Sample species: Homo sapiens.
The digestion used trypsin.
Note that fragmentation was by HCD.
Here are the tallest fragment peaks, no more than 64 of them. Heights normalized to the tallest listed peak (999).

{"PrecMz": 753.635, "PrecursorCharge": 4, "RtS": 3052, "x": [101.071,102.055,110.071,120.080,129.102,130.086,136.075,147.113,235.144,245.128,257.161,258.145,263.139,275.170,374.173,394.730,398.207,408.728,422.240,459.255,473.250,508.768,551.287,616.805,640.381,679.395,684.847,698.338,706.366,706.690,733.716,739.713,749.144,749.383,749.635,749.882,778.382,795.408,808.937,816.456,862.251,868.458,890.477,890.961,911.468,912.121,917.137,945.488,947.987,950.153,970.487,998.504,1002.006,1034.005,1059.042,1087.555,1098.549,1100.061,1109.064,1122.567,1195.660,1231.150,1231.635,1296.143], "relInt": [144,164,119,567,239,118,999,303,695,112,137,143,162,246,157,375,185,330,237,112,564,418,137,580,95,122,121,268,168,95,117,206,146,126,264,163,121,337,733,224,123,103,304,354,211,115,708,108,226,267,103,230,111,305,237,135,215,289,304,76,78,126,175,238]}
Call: YVFRLHEATDYPWRPALTPFEFQK
Conf.: 99%
PTMs: none; Elemental formula: C145H203N35O36; Calculated mass: 3010.5130 Da; Protein's organism: Homo sapiens
Ions assigned:
  147.113 y1
  275.170 y2
  422.240 y3
  551.287 y4
  698.338 y5
  795.408 y6
  398.207 y6++
  808.937 y13++
  890.477 y14++
  947.987 y15++
  998.504 y16++
  1034.005 y17++
  1098.549 y18++
  778.382 y19+++
  917.137 y22+++
  950.153 y23+++
  263.139 b2
  679.395 b5
  816.456 b6
  408.728 b6++
  945.488 b7
  473.250 b7++
  508.768 b8++
  616.805 b10++
  1002.006 b16++
  1109.064 b18++
  739.713 b18+++
  1231.150 b20++
  129.102 y1-H2O
  130.086 y1-NH3
  257.161 y2-H2O
  258.145 y2-NH3
  245.128 b2-H2O
  1100.061 b18-H2O++
  235.144 a2
  749.144 p-H2O++++
  749.383 p-NH3++++
  374.173 int. PFE
  101.071 imm(Q)
  102.055 imm(E)
  110.071 imm(H)
  120.080 imm(F)
  136.075 imm(Y)
  749.635 p-NH3++++ isotope
  749.882 p-NH3++++ 2nd isotope